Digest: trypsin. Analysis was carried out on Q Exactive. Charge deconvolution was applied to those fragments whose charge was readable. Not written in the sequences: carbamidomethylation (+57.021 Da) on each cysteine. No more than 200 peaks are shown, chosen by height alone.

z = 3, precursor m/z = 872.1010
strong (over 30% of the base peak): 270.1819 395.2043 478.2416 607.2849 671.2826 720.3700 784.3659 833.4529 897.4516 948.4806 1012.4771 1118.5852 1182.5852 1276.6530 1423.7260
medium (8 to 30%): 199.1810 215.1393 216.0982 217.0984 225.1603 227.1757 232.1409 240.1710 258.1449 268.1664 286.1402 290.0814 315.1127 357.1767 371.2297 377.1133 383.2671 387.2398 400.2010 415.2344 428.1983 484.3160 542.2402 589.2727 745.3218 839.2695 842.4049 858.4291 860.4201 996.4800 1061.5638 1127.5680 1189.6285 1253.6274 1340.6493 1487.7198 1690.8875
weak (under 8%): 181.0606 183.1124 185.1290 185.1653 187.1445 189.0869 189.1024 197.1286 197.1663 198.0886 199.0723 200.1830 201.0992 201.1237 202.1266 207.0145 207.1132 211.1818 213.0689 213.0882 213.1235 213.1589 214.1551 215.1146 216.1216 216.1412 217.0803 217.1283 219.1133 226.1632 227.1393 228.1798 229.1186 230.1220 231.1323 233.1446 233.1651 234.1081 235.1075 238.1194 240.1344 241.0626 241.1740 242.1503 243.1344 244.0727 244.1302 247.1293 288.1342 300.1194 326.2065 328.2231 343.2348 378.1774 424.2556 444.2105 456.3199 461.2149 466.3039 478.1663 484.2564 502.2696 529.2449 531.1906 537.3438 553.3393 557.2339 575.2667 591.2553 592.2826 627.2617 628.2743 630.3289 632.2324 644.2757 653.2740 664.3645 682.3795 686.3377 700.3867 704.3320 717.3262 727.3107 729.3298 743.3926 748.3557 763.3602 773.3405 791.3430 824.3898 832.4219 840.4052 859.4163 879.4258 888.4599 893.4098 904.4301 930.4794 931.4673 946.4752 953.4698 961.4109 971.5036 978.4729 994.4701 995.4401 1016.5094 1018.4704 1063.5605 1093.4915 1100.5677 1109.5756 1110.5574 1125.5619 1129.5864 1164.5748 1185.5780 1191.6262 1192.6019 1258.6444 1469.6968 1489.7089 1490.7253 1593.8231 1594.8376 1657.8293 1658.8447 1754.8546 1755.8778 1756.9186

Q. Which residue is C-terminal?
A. It is arginine (R).

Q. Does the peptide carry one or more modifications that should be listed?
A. Modified: yes (oxidation on M21).

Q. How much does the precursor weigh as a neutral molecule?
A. Computed: 2613.281 Da. Method: (m/z − 1.00728) × 3.

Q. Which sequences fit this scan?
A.
1. GVILTSECPGIFSAGLDLLEM(+15.99)YGR [99%]

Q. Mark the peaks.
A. y2 = 232.1409; y3 = 395.2043; y4 = 542.2402; y5 = 671.2826; y6 = 784.3659; y7 = 897.4516; y8 = 1012.4771; y9 = 1125.5619; y10 = 1182.5852; y11 = 1253.6274; y12 = 1340.6493; y13 = 1487.7198; y15 = 1657.8293; b3 = 270.1819; b4 = 383.2671; b5 = 484.3160; b7 = 700.3867; b8 = 860.4201; b11 = 1127.5680; y2-NH3 = 215.1146; y3-NH3 = 378.1774; y4-CH4SO = 478.2416; y5-CH4SO = 607.2849; y5-H2O = 653.2740; y6-CH4SO = 720.3700; y7-CH4SO = 833.4529; y8-CH4SO = 948.4806; y8-H2O = 994.4701; y9-CH4SO = 1061.5638; y10-CH4SO = 1118.5852; y10-H2O = 1164.5748; y11-CH4SO = 1189.6285; y12-CH4SO = 1276.6530; y13-CH4SO = 1423.7260; y15-CH4SO = 1593.8231; y16-CH4SO = 1690.8875; b5-H2O = 466.3039; b6-H2O = 553.3393; b7-H2O = 682.3795; b8-H2O = 842.4049; b10-H2O = 996.4800; b11-H2O = 1109.5756; a5 = 456.3199; a8 = 832.4219; int SAG-H2O = 198.0886; int SAG = 216.0982; int AGL = 242.1503; int PGI = 268.1664; int GLD = 286.1402; int CPG = 315.1127; int ILT = 328.2231; int AGLD = 357.1767; int SEC = 377.1133; int PGIF = 415.2344; int CPGI = 428.1983; int PGIFS = 502.2696; y2 iso1 = 233.1446; y15-CH4SO iso1 = 1594.8376; y15 iso1 = 1658.8447

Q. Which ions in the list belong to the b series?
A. b3, b4, b5, b7, b8 and b11.

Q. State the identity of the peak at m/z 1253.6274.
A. m/z 1253.6274 is y11: the last 11 residues (AGLDLLEMYGR), charge 1+.